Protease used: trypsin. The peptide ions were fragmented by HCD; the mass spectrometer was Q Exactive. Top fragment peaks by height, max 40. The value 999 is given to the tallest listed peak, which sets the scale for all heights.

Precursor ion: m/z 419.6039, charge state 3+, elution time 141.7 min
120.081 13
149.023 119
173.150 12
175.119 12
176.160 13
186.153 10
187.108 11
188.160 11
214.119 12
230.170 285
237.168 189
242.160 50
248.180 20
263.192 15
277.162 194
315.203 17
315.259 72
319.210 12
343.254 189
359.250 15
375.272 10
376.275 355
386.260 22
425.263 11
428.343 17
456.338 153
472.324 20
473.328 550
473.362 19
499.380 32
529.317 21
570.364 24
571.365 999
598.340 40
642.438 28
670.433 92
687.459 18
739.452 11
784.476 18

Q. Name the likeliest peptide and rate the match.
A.
  (tmt)-LVEVNPK(tmt), probable

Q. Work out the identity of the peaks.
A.
214.119 int VN
230.170 cleaved tag
237.168 y2²⁺
315.259 a1
343.254 b1
359.250 y1-NH3
376.275 y1
473.328 y2
571.365 b3
642.438 a4
670.433 b4
784.476 b5

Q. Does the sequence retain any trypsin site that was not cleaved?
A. None were missed.

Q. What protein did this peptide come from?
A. Plastin-2 (LCP1, P13796), residues 604 to 610; it is shared, with other genes numbering 1.

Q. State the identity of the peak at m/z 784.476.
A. m/z 784.476 represents b5, namely the first 5 residues (LVEVN), charge 1+.